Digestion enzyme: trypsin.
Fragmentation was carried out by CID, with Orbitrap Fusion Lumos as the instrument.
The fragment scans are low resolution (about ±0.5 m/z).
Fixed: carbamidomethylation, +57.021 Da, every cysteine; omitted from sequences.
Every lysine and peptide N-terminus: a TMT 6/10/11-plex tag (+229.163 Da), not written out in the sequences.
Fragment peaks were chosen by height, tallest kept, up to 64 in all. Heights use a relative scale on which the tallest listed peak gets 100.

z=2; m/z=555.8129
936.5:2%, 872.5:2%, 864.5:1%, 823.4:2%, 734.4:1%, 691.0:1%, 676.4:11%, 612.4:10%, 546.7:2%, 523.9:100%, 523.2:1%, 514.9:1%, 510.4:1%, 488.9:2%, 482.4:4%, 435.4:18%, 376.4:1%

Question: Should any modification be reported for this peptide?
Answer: Yes - oxidation on M1.

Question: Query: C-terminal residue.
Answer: The residue is arginine (R).

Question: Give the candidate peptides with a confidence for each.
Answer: M(+15.99)LADFLR - 90% or M(+15.99)IADFLR - 10%

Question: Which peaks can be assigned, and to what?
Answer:
435.4: y3
676.4: b4
823.4: b5
936.5: b6
546.7: precursor-H2O 2+

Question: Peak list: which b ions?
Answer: b4, b5 and b6.

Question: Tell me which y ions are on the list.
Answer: y3.

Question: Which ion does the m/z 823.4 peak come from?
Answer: The ion b5 gives the peak at m/z 823.4; it corresponds to the first 5 residues (MLADF), charge 1+.